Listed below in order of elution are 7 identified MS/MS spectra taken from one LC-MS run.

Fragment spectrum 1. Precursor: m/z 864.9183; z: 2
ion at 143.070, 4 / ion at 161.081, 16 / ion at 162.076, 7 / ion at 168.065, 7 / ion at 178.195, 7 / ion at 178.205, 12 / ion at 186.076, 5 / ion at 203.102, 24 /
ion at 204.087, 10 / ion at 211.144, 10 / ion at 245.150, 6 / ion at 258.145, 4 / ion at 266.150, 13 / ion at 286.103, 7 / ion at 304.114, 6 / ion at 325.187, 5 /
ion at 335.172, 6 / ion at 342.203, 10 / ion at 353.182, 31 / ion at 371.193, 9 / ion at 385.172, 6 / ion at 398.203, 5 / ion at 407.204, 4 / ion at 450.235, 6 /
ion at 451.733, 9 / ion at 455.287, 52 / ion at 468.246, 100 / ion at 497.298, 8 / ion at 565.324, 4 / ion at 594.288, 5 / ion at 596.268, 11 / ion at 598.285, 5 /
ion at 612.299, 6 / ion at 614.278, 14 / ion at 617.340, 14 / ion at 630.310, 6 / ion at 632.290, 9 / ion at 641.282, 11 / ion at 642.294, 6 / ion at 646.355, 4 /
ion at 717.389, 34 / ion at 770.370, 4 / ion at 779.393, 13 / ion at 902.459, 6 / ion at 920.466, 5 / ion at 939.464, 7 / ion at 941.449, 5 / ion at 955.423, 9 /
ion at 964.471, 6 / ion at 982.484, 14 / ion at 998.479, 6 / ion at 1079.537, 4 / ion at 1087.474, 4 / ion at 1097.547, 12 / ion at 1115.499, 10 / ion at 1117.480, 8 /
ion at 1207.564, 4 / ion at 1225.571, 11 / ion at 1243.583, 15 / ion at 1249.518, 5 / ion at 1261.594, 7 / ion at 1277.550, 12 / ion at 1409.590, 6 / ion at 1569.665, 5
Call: TDSVAGTPSSLGSTPPASP - 90%
Molecular formula: C72H117N19O30; Organism: Physcomitrium patens; Neutral mass: 1727.822 Da
Interpreted peaks:
203.102 y2
258.145 internal SVA
266.150 internal PPA
286.103 b3-H2O
304.114 b3
353.182 y4-H2O
371.193 y4
385.172 b4-H2O
450.235 y5-H2O
468.246 y5
614.278 b7-H2O
632.290 b7
982.484 y11-H2O
998.479 b11-H2O
1079.537 y12-H2O
1097.547 y12
1243.583 b14-H2O
1261.594 b14

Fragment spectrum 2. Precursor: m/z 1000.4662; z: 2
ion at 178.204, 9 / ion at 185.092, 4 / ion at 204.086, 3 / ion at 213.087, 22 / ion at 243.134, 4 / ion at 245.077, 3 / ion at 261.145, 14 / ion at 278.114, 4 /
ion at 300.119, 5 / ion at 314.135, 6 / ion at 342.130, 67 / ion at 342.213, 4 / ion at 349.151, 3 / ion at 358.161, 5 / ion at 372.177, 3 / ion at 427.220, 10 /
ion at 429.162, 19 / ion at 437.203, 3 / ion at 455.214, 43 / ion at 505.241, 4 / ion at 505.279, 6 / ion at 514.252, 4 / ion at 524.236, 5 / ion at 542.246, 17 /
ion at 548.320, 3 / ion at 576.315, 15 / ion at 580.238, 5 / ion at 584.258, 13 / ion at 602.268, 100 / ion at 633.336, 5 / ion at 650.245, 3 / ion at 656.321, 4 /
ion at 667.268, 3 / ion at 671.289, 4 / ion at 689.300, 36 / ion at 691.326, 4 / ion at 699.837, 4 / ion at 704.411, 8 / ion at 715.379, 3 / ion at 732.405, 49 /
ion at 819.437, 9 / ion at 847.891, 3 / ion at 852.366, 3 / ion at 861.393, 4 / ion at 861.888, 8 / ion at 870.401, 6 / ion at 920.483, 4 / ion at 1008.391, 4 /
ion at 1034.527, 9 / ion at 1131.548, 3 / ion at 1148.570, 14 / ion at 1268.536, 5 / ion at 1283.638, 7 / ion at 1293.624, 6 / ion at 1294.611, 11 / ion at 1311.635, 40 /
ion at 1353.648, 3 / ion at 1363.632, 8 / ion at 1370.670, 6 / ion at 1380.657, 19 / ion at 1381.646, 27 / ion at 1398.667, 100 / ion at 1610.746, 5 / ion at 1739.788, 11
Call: KVNYAGVSTNNYSPDELE - 99%
Molecular formula: C86H130N22O33; Neutral mass: 1998.918 Da
Interpreted peaks:
185.092 internal SP
213.087 internal PD
243.134 y2-H2O
245.077 internal DE
261.145 y2
278.114 internal NY
300.119 internal SPD
342.130 internal PDE
342.213 b3
349.151 internal NYA
358.161 internal DEL
372.177 y3-H2O
429.162 internal SPDE
455.214 internal PDEL
505.279 b4
548.320 a5
576.315 b5
584.258 y5-H2O
602.268 y5
633.336 b6
656.321 b12^2+
671.289 y6-H2O
689.300 y6
691.326 b13-NH3^2+
699.837 b13^2+
704.411 a7
715.379 b7-NH3
732.405 b7
819.437 b8
852.366 y7
861.393 b16-H2O^2+
861.888 b16-NH3^2+
870.401 b16^2+
920.483 b9
1034.527 b10
1131.548 b11-NH3
1148.570 b11
1268.536 y11
1283.638 a12
1293.624 b12-H2O
1294.611 b12-NH3
1311.635 b12
1370.670 a13
1380.657 b13-H2O
1381.646 b13-NH3
1398.667 b13
1610.746 b15
1739.788 b16

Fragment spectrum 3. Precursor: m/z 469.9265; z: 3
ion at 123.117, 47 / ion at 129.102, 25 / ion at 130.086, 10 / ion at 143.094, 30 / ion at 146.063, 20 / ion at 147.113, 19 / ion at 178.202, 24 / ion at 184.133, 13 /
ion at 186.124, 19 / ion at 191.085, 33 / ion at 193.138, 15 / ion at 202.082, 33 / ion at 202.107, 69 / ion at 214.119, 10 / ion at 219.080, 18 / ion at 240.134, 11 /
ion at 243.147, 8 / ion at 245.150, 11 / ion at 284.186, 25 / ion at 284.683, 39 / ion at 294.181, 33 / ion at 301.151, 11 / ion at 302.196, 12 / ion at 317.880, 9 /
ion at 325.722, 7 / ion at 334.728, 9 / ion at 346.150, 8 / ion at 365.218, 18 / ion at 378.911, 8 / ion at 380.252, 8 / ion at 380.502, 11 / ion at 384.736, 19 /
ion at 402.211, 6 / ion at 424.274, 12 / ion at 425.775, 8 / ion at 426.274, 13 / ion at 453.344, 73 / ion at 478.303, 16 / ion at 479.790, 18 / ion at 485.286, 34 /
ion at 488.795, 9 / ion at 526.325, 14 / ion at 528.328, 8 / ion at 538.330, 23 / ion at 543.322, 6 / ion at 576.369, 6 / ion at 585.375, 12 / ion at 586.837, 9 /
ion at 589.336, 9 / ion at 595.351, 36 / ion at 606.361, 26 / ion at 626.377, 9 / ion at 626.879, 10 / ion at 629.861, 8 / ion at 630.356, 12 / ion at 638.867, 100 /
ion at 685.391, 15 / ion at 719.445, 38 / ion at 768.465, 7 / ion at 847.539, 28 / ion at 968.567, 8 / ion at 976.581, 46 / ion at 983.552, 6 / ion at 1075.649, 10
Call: MSNVEKIQLAFK - 99%
Molecular formula: C63H106N16O18S; Organism: Physcomitrium patens; Neutral mass: 1406.758 Da
Interpreted peaks:
129.102 y1-H2O
130.086 y1-NH3
147.113 y1
186.124 internal NV-CO
191.085 a2
202.082 internal SN
214.119 internal NV
219.080 b2
294.181 y2
301.151 internal SNV
365.218 y3
424.274 y7^2+
426.274 internal IQLA
478.303 y4
479.790 y8-H2O^2+
488.795 y8^2+
538.330 y9^2+
586.837 y10-NH3^2+
589.336 y5-NH3
595.351 y10^2+
606.361 y5
629.861 y11-H2O^2+
630.356 y11-NH3^2+
638.867 y11^2+
719.445 y6
847.539 y7
976.581 y8
1075.649 y9

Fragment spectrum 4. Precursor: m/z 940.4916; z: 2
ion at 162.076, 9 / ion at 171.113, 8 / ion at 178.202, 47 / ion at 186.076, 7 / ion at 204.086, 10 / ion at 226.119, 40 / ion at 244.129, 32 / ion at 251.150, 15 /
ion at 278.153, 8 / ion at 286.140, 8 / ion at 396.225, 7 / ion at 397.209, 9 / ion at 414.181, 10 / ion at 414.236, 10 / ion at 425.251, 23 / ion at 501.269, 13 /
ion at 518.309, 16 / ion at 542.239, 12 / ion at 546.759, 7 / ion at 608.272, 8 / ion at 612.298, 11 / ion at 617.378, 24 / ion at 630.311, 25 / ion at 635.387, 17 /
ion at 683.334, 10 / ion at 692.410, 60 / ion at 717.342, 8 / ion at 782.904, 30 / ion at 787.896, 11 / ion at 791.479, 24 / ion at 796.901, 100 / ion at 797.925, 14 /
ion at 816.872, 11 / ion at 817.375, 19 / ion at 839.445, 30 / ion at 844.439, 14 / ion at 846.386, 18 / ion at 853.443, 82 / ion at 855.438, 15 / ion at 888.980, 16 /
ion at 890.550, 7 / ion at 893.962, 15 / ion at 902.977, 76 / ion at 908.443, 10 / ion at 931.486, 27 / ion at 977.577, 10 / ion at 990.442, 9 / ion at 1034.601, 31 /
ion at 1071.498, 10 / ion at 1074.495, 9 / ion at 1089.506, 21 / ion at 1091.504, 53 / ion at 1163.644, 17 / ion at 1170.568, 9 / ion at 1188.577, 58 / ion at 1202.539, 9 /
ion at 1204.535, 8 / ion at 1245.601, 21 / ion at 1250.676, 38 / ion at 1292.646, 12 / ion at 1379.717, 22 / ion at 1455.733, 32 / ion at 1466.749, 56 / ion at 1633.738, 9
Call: GLDKSESEGSVVGPLHLVG - 99%
Molecular formula: C81H134N22O29; Organism: Physcomitrium patens; Neutral mass: 1878.969 Da
Interpreted peaks:
171.113 b2
244.129 internal DK
251.150 internal LH
286.140 b3
396.225 b4-H2O
397.209 b4-NH3
414.236 b4
425.251 y4
501.269 b5
612.298 b6-H2O
630.311 b6
635.387 y6
692.410 y7
717.342 b7
787.896 b16-H2O^2+
791.479 y8
796.901 b16^2+
797.925 y16^2+
844.439 b17-H2O^2+
846.386 b8
853.443 b17^2+
855.438 y17^2+
890.550 y9
902.977 b18^2+
931.486 parent-H2O^2+
977.577 y10
990.442 b10
1034.601 y11
1071.498 b11-H2O
1089.506 b11
1163.644 y12
1170.568 b12-H2O
1188.577 b12
1245.601 b13
1250.676 y13
1379.717 y14
1455.733 b15
1466.749 y15

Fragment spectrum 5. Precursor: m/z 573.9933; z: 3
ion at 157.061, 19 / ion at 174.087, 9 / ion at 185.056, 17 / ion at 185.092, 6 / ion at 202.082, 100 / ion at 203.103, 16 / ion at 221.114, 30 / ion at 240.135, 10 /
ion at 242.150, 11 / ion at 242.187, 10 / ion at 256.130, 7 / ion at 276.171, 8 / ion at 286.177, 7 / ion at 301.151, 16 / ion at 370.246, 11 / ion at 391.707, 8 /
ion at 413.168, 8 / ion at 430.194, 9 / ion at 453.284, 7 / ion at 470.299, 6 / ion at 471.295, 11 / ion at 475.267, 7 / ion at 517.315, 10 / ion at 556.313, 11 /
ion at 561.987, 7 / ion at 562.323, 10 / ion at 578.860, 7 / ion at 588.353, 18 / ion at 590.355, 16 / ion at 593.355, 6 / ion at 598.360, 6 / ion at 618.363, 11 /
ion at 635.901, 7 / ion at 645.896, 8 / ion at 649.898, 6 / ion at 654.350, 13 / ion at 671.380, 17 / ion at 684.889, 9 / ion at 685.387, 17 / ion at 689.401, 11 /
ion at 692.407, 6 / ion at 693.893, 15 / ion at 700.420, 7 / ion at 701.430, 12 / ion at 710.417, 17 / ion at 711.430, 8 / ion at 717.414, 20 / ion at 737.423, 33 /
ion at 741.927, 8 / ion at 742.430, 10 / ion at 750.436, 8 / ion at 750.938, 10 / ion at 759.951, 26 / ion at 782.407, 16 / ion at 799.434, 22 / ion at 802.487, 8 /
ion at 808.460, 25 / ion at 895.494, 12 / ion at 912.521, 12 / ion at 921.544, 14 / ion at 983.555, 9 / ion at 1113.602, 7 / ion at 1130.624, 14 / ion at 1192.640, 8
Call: SNVEKIQLAFKQITT - 99%
Molecular formula: C77H130N20O24; Organism: Physcomitrium patens; Neutral mass: 1718.958 Da
Interpreted peaks:
174.087 a2
185.056 b2-NH3
202.082 b2
203.103 y2-H2O
221.114 y2
242.150 internal IQ
242.187 internal KI
276.171 internal FK
301.151 b3
370.246 internal KIQ
391.707 b7-NH3^2+
413.168 b4-NH3
430.194 b4
470.299 internal VEKI
471.295 internal KQIT
475.267 internal AFKQ
517.315 internal FKQI
590.355 y5
645.896 y11^2+
654.350 b6-NH3
671.380 b6
684.889 b12-H2O^2+
685.387 b12-NH3^2+
693.893 b12^2+
710.417 y12^2+
737.423 y6
741.927 b13-NH3^2+
742.430 b13-NH3^2+ M+1
750.436 b13^2+
750.938 b13^2+ M+1
759.951 y13^2+
782.407 b7-NH3
799.434 b7
808.460 y7
895.494 b8-NH3
912.521 b8
921.544 y8
983.555 b9
1113.602 b10-NH3
1130.624 b10

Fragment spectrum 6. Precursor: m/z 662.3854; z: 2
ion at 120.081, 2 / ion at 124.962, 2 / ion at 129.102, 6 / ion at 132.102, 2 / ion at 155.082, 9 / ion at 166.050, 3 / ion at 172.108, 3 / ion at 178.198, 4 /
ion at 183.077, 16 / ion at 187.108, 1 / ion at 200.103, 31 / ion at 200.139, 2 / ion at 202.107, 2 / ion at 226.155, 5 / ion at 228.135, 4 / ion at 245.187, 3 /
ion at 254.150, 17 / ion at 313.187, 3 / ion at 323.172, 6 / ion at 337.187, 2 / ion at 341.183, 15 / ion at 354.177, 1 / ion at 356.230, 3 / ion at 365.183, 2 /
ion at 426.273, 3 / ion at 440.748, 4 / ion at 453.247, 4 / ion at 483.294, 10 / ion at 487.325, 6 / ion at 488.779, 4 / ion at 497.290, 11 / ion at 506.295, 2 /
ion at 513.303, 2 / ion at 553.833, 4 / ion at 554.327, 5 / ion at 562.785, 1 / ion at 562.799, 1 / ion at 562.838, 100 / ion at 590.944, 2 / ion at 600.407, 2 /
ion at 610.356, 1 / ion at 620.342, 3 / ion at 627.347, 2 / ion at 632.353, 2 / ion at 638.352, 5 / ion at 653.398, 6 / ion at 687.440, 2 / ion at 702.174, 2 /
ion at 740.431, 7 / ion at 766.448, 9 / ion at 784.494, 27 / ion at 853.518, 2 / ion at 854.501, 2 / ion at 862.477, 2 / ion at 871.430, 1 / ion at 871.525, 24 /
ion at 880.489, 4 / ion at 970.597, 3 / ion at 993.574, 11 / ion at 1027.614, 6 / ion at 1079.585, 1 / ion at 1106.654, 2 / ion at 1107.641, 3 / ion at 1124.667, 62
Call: AQPGVSPSLKNLL - 99%
Molecular formula: C59H102N16O18; Neutral mass: 1322.756 Da
Interpreted peaks:
132.102 y1
155.082 internal PG
172.108 a2
183.077 b2-NH3
187.108 internal VS
200.103 b2
200.139 internal NL-CO
228.135 internal NL
245.187 y2
254.150 internal PGV
341.183 internal PGVS
354.177 b4
356.230 internal LKN
426.273 internal PSLK
453.247 b5
487.325 y4
553.833 y11-H2O^2+
554.327 y11-NH3^2+
562.838 y11^2+
600.407 y5
653.398 internal PSLKNL
687.440 y6
784.494 y7
853.518 y8-H2O
854.501 y8-NH3
871.525 y8
970.597 y9
1027.614 y10
1079.585 b11
1106.654 y11-H2O
1107.641 y11-NH3
1124.667 y11

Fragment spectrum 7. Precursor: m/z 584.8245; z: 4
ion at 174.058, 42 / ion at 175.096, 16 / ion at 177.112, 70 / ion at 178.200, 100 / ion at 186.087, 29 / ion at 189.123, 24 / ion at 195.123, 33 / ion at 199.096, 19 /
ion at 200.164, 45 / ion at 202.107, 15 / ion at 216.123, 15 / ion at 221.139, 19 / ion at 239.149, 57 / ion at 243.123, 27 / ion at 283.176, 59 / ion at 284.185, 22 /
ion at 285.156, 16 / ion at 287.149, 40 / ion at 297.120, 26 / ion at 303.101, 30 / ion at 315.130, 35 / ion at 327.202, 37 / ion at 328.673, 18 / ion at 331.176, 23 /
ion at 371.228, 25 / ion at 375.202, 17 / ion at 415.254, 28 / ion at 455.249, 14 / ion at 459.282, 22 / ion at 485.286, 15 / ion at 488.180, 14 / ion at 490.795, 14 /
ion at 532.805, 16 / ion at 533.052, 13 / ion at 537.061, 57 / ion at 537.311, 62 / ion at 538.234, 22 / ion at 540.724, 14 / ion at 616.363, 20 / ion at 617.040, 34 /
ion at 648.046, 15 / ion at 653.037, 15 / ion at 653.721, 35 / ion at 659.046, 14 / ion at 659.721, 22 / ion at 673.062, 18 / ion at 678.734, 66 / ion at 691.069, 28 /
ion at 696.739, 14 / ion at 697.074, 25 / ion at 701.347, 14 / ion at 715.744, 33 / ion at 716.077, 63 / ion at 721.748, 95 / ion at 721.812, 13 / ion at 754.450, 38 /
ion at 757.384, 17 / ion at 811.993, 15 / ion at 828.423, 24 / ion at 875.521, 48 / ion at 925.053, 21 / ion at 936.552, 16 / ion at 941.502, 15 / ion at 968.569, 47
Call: [+42.0106]-MEGQVGAGKRILILATSHDKLG - 99%
Molecular formula: C101H174N30O31S; Organism: Physcomitrium patens; Neutral mass: 2335.269 Da
Interpreted peaks:
174.058 b1
186.087 internal GAG
189.123 y2
285.156 y5^2+
297.120 internal EGQ-H2O
303.101 b2
315.130 internal EGQ
328.673 y6^2+
488.180 b4
617.040 y18^3+
659.721 y19^3+
678.734 y20^3+
721.748 y21^3+
757.384 y7
828.423 y8
875.521 y17^2+
925.053 y18^2+
941.502 y9

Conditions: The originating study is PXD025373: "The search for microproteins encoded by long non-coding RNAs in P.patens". Organism of origin: Physcomitrium patens. Peptidomic mass spectrometry of the moss Physcomitrella patens was used to validate translation of small open reading frames predicted in long non-coding RNAs. Sample details: material: gametophore; extract: endogenous peptides. Proteolytic digestion was not part of the sample preparation. Spectra were acquired by HCD fragmentation; the instrument was Q Exactive HF.